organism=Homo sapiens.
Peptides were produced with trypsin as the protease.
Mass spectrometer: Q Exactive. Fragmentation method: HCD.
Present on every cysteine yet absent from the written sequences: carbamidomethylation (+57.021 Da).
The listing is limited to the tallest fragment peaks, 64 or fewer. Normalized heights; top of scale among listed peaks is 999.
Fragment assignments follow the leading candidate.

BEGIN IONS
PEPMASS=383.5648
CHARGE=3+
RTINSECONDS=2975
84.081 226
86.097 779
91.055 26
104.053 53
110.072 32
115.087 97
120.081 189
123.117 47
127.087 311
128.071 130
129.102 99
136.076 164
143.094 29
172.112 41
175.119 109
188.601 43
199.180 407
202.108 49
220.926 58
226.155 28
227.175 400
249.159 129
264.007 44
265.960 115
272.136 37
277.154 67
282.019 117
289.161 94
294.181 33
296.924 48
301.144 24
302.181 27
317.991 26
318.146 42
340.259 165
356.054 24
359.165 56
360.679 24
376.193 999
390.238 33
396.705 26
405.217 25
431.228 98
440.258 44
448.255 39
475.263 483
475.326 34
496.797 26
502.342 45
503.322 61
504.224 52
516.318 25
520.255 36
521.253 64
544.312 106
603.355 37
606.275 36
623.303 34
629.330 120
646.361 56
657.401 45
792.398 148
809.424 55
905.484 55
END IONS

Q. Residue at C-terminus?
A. R = arginine.

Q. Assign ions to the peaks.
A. 376.193 y3 | 86.097 imm L/I | 475.263 y4 | 199.180 internal LI-CO | 227.175 internal LI | 127.087 b2-NH3++ | 84.081 imm K-NH3 | 136.076 imm Y | 249.159 internal IY-CO | 175.119 y1 | 289.161 y2 | 277.154 internal IY | 359.165 y3-NH3 | 657.401 b5-NH3 | 440.258 y7++ | 188.601 y3++ | 603.355 y5 | 272.136 y2-NH3 | 390.238 internal LIY | 302.181 y5++ | 496.797 y8++

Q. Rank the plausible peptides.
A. RLIYKVSNR
Probability correct: 0.90
Close rivals: none

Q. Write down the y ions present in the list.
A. y1, y2, y3, y4, y5, y7 and y8.